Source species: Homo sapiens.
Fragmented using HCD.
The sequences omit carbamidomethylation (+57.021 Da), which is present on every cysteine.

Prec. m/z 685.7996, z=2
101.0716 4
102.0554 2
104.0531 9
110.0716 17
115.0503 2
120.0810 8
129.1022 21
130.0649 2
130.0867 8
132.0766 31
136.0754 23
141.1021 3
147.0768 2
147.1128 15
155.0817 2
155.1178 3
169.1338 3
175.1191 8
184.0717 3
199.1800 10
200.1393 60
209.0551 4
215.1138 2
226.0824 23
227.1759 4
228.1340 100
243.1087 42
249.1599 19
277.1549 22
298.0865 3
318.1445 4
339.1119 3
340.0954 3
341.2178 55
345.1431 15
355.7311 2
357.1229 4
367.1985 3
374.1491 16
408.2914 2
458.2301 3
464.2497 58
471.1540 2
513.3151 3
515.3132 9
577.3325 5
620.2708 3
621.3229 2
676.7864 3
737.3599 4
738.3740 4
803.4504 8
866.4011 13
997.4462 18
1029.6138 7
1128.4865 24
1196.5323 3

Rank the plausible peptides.
NQMMECLPGYK, confident

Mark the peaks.
101.0716  Imm-Q
102.0554  Imm-E
104.0531  Imm-M
129.1022  y1-18
130.0867  y1-17
136.0754  Imm-Y
147.1128  y1
215.1138  a2
226.0824  b2-17
243.1087  b2
318.1445  int PGY
357.1229  b3-17
367.1985  y3
374.1491  b3
464.2497  y4
577.3325  y5
676.7864  precursor-18^2
737.3599  y6
866.4011  y7
997.4462  y8
1128.4865  y9

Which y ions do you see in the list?
y1, y3, y4, y5, y6, y7, y8 and y9.